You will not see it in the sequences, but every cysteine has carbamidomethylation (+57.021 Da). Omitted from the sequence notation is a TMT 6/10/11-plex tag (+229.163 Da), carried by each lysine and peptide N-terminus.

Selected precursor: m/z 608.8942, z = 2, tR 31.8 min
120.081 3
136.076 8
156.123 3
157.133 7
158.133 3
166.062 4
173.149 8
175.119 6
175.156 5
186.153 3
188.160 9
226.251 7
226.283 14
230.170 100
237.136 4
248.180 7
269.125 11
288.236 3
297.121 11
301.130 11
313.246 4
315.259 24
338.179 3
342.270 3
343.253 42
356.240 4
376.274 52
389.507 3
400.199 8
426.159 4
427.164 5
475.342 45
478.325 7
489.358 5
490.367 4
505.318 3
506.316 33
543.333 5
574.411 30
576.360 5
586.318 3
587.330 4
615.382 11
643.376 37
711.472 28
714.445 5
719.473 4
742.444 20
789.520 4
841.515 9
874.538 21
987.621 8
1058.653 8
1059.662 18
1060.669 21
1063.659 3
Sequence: LGWGVVK [0.70]
Ions assigned: whole tag (230.170), internal GWG (301.130), a1+ (315.259), b1+ (343.253), y1+ (376.274), internal GWGV (400.199), y2+ (475.342), y3+ (574.411), a4+ (615.382), b4+ (643.376), a5+ (714.445), b5+ (742.444), b6+ (841.515), y6+ (874.538)

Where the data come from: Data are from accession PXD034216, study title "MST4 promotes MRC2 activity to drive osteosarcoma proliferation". Sampled organism(s): Homo sapiens. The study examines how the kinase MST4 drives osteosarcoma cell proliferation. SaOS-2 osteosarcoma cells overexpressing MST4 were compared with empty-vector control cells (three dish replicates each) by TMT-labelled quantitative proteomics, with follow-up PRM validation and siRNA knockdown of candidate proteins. Sample conditions: strain: SaOS-2; material: osteosarcoma cells; tmt mix: MST4 overexpression and empty vector control, three replicates each. The digestion used trypsin. These are HCD spectra acquired on Orbitrap Fusion.